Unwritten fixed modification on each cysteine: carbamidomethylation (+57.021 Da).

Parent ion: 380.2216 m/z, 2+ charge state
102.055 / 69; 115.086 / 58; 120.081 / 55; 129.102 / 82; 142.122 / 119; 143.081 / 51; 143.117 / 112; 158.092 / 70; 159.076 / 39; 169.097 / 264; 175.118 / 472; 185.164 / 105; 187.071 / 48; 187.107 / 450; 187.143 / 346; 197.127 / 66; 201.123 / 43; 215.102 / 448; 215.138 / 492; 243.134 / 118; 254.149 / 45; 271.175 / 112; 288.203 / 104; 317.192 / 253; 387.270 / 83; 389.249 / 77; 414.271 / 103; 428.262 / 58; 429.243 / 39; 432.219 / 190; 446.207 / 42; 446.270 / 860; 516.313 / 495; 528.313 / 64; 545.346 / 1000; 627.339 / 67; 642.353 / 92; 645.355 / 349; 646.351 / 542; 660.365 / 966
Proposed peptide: VDVGTIR (99%)
Elemental formula: C32H58N10O11
Calculated mass: 758.4287 Da
Precursor mass error: -0.0 ppm
Intensity explained: 53%
Neutral mass: 758.429 Da
Residues the ladder does not order: none
Peak annotations: 175.12: y1 +R, 288.20: y2 +I, 389.25: y3 +T, 446.27: y4 +G, 660.37: y6 +DV, 215.10: b2 +VD, 158.09: y1-NH3, 271.18: y2-NH3, 428.26: y4-H2O, 429.24: y4-NH3, 528.31: y5-NH3, 642.35: y6-H2O, 187.11: a2, 159.08: internal GT, 187.14: internal TI-CO, 197.13: internal TI-H2O, 215.14: internal TI

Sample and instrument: Organism of origin: Marchantia polymorpha. Sample conditions: run type: fraction series; material: thallus with rhizoids; pooled conditions: Tak-1, Tak-2, Mpfer-1, Mpmri-1; extract: strong cation exchange fractionation; fraction: SCX fraction 6. The digest was prepared with trypsin. Fragment spectra were generated by HCD and measured on Q Exactive Plus.